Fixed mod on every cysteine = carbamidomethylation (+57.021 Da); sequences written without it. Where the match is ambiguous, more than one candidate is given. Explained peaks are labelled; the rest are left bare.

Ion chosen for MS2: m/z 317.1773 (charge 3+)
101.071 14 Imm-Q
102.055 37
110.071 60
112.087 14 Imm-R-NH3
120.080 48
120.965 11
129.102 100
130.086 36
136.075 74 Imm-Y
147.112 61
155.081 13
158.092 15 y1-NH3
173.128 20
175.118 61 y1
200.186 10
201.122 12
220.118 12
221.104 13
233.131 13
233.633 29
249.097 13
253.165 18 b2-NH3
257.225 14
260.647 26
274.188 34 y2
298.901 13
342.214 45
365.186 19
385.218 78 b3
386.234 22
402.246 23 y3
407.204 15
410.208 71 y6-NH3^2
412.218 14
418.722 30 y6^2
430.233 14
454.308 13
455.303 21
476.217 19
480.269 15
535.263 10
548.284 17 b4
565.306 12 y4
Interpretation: LRDYQVR
Certainty: secure
Not ruled out: none close
PTMs: none
Share of listed intensity explained: 38%
Backbone bonds with an ion: 5 of 6
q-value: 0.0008
Neutral mass: 948.510 Da
Stretches of unproven order: R2-D3

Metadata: The sample was obtained from Cricetulus griseus. Conditions of this sample: strain: CHO-K1 (monoclonal antibody producing); material: cells; medium: SFM-II; treatment: temperature shift to 31 °C. Proteins were cut into peptides with trypsin. Data were collected with HCD fragmentation on Orbitrap Eclipse.